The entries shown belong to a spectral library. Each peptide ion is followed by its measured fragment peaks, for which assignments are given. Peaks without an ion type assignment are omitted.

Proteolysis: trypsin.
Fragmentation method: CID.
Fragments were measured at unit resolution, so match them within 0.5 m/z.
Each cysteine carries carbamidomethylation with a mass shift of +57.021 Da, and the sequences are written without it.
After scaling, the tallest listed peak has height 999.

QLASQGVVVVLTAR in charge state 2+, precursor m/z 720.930
296.1 29 b_3-NH3
313.0 35 b_3
347.1 57 y_3
460.1 127 y_4
511.1 47 b_5-NH3
557.1 30 a_6
559.2 116 y_5
568.0 57 b_6-NH3
658.2 123 y_6
667.1 146 b_7-NH3
668.3 82 b_7-NH3 iso1
684.1 38 b_7
711.9 999 parent-H2O++
757.2 173 y_7
758.3 93 y_7 iso1
766.2 40 b_8-NH3
783.3 65 b_8
856.3 105 y_8
913.3 159 y_9
914.3 80 y_9 iso1
Reliability: 99%